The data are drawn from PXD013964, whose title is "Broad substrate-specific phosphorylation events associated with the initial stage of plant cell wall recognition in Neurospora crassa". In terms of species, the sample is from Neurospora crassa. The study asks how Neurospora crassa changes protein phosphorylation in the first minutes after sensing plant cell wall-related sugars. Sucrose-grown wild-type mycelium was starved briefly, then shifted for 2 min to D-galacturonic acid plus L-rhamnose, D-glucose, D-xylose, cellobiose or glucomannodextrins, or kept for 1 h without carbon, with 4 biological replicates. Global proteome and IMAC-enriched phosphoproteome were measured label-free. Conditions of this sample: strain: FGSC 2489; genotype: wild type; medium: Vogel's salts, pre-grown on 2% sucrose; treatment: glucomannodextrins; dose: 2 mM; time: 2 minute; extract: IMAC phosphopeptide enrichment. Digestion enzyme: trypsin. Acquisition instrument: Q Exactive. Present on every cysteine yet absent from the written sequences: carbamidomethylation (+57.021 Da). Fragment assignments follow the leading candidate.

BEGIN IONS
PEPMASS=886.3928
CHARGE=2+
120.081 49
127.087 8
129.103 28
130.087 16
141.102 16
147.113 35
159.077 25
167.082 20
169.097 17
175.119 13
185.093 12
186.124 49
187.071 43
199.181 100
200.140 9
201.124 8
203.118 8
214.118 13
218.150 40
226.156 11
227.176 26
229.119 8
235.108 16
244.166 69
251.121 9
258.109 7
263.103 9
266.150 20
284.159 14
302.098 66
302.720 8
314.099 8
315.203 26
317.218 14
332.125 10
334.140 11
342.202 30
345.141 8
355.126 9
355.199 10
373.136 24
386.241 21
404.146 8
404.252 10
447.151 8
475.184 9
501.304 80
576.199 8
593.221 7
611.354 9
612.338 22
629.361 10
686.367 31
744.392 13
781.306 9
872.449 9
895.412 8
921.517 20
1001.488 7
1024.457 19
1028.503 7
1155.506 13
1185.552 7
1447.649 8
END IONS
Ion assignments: 147.113 = y1 +K, 218.150 = y2 +A, 317.218 = y3 +V, 404.252 = y4 +S, 501.304 = y5 +P, 629.361 = y6 +Q, 744.392 = y7 +D, 872.449 = y8 +Q, 1001.488 = y9 +E, 227.176 = b2 +LI, 342.202 = b3 +D, 129.103 = y1-H2O, 130.087 = y1-NH3, 200.140 = y2-H2O, 201.124 = y2-NH3, 386.241 = y4-H2O, 611.354 = y6-H2O, 612.338 = y6-NH3, 1185.552 = y11-H3PO4, 1447.649 = y13-H3PO4, 199.181 = a2, 167.082 = int. PS-H2O, 185.093 = int. PS, 229.119 = int. ID, 235.108 = int. DF-CO, 258.109 = int. EQ, 263.103 = int. DF, 266.150 = int. PSV-H2O, 284.159 = int. PSV, 355.126 = int. DEQ-H2O, 355.199 = int. PSVA, 373.136 = int. DEQ, 120.081 = imm. F
Rank 1: LIDFS(ph)DEQDQPSVAK
Estimated confidence: 0.99
Competing matches: none close
Modifications: phosphorylation on S5 | Calculated monoisotopic mass: 1770.7713 Da | Precursor error: -0.2 ppm | Intensity explained: 55% | Bonds covered: 11 of 14 | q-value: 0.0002 | Protein: IDC1 protein (ham-5, V5IN79) | Species: Neurospora crassa | Observed mass: 1770.771 Da | Residues the ladder does not order: F4-D6